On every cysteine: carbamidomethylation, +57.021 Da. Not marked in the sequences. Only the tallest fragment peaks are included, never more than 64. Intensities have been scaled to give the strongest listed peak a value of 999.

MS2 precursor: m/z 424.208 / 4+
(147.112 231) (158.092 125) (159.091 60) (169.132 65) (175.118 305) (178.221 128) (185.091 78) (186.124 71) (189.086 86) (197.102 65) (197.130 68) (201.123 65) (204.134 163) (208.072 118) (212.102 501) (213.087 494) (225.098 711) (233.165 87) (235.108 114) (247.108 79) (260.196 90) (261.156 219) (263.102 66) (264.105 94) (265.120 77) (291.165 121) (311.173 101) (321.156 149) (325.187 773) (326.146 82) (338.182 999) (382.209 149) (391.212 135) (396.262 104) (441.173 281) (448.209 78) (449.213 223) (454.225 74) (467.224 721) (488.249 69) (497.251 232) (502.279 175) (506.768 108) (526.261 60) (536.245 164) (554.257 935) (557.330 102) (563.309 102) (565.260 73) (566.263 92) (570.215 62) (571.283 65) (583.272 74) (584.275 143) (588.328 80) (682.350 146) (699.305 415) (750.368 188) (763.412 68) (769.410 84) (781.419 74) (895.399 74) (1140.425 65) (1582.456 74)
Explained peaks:
* 175.118 = y1 +R
* 338.182 = y2 +Y
* 467.224 = y3 +E
* 225.098 = b2 +SH
* 326.146 = b3 +T
* 441.173 = b4 +D
* 554.257 = b5 +I
* 682.350 = b6 +K
* 781.419 = b7 +V
* 391.212 = b7^2+
* 497.251 = b9^2+ +PD
* 158.092 = y1-NH3
* 321.156 = y2-NH3
* 449.213 = y3-H2O
* 895.399 = y7-H2O
* 536.245 = b5-H2O
* 763.412 = b7-H2O
* 382.209 = b7-H2O^2+
* 488.249 = b9-H2O^2+
* 197.102 = a2
* 526.261 = a5
* 169.132 = internal VP-CO
* 185.091 = internal PD-CO
* 197.130 = internal VP
* 213.087 = internal PD
* 235.108 = internal FS
* 263.102 = internal DF
Best match: SHTDIKVPDFSEYR
Reliability: high
Monoisotopic mass: 1692.8107 Da | Share of listed intensity explained: 56% | Bonds covered: 10 of 13 | Precursor neutral mass: 1692.803 Da | Order not shown by the fragments: S1-H2, P8-D9, F10-S11

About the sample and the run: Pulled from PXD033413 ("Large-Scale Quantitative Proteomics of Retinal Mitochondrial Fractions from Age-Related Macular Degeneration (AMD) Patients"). Species: Homo sapiens. Sample conditions: material: retinal pigment epithelium, organelle-enriched fraction; clinical group: no AMD (Minnesota Grading System stage 1). Proteolysis: trypsin. The mass spectrometer was Orbitrap Fusion Lumos.